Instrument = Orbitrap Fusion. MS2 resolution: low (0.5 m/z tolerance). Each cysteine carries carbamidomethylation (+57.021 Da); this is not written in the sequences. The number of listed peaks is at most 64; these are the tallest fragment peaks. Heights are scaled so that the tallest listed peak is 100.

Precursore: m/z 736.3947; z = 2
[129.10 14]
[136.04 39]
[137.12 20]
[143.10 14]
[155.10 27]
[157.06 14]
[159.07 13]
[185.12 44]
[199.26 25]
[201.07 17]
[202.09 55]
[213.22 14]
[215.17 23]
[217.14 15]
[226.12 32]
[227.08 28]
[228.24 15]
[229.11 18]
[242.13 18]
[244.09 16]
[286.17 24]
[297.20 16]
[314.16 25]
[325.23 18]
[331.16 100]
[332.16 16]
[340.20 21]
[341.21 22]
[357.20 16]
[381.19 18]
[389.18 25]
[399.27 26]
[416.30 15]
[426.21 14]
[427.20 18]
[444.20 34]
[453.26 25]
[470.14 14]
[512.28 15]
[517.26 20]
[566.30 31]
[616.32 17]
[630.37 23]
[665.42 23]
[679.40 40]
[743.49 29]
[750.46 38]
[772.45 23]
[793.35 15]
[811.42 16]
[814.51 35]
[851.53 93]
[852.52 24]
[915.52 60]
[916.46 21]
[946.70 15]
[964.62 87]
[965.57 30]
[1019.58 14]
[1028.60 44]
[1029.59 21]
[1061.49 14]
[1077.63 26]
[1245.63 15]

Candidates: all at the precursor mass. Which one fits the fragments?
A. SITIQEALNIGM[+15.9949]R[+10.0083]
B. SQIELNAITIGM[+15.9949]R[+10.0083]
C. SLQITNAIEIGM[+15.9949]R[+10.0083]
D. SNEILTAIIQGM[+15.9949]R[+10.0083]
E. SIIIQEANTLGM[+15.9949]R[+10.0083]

Option D.

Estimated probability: 0.99
Fragment annotation:
- y1, 185.12
- b2, 202.09
- b3-NH3 or y2-H2O, 314.16
- b3, 331.16
- y2, 332.16
- y3, 389.18
- a4, 416.30
- b4-H2O, 426.21
- b4-NH3, 427.20
- b4, 444.20
- y4, 517.26
- y5, 630.37
- y6, 743.49
- y7, 814.51
- y8, 915.52
- y8 isotope, 916.46
- y9, 1028.60
- y9 isotope, 1029.59